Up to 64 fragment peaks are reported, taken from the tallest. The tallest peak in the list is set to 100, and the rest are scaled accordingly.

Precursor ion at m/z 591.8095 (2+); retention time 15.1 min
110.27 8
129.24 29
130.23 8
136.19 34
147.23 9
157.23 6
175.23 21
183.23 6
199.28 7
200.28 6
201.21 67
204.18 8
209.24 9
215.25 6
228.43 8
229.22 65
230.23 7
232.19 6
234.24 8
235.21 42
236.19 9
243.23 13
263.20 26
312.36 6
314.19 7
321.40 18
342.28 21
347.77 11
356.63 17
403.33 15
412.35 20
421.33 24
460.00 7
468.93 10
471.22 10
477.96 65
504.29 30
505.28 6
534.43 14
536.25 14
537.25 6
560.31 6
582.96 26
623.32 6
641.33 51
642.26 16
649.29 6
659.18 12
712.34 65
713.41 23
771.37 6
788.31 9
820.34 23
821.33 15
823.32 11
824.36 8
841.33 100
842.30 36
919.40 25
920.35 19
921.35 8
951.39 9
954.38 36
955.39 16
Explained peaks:
175.23 → y1+ +R
403.33 → y3+ +VE
504.29 → y4+ +T
641.33 → y5+ +H
321.40 → y5++
712.34 → y6+ +A
356.63 → y6++
841.33 → y7+ +E
421.33 → y7++
954.38 → y8+ +I
477.96 → y8++
534.43 → y9++ +L
229.22 → b2+ +DL
342.28 → b3+ +I
471.22 → b4+ +E
157.23 → y1-H2O+
623.32 → y5-H2O+
823.32 → y7-H2O+
201.21 → a2+
314.19 → a3+
582.96 → p-H2O++
110.27 → imm(H)
505.28 → y4+ M+1
642.26 → y5+ M+1
713.41 → y6+ M+1
842.30 → y7+ M+1
955.39 → y8+ M+1
Plausible peptides:
* DLIEAHTVER - near certain
Monoisotopic mass: 1181.6041 Da; Error: +0.3 ppm; Explained intensity: 63%; Bond coverage: 8 of 9; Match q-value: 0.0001; Observed mass: 1181.604 Da; Stretches of unproven order: V8-E9

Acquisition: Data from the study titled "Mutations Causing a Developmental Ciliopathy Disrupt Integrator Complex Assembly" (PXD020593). The study's record names Drosophila melanogaster and Homo sapiens. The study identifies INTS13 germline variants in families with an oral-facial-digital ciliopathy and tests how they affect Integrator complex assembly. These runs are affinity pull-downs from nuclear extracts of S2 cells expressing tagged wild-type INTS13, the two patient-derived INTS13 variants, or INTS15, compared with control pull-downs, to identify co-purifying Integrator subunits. Nuclear extracts, anti-FLAG agarose immunoprecipitation, S-Trap digestion with trypsin; nanoLC-MS/MS on C18 PepMap column, Orbitrap Fusion, positive mode top-speed DDA with ion-trap CID MS/MS, label free. Recorded for this sample: strain: S2. For digestion, trypsin was used. The instrument used was Orbitrap Fusion. Fragment tolerance: 0.5 m/z.